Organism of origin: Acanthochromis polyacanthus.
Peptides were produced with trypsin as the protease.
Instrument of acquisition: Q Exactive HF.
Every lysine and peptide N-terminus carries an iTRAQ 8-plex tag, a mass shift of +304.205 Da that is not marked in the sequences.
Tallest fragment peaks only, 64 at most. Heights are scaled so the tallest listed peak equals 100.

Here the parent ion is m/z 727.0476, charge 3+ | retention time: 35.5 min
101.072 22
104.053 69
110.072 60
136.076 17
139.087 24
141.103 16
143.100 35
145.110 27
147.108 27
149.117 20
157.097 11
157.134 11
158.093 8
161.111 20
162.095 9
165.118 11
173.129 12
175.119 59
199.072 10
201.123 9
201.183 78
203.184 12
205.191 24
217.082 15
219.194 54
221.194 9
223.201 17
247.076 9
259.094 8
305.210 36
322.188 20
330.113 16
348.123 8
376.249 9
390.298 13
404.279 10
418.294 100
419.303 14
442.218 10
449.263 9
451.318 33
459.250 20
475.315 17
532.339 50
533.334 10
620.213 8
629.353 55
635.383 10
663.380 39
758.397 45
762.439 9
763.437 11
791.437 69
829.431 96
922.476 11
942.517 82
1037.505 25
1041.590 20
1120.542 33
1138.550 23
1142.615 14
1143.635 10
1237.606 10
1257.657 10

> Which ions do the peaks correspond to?
175.119 = y1 +R, 322.188 = y2 +F, 459.250 = y3 +H, 629.353 = y5 +GL, 758.397 = y6 +E, 829.431 = y7 +A, 942.517 = y8 +L, 1041.590 = y9 +V, 1142.615 = y10 +T, 1257.657 = y11 +D, 418.294 = b1 +I, 475.315 = b2 +G, 532.339 = b3 +G, 663.380 = b4 +M, 791.437 = b5 +Q, 922.476 = b6 +M, 1037.505 = b7 +D, 1138.550 = b8 +T, 1237.606 = b9 +V, 158.093 = y1-17, 442.218 = y3-17, 1120.542 = b8-18, 390.298 = a1, 635.383 = a4, 173.129 = internal TV-28, 199.072 = internal DT-18, 201.123 = internal TV, 217.082 = internal DT, 247.076 = internal MD, 330.113 = internal MDT-18, 348.123 = internal MDT, 101.072 = immonium Q, 104.053 = immonium M, 110.072 = immonium H, 305.210 = cleaved tag

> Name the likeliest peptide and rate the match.
- IGGMQMDTVLAEGLHFR - very strong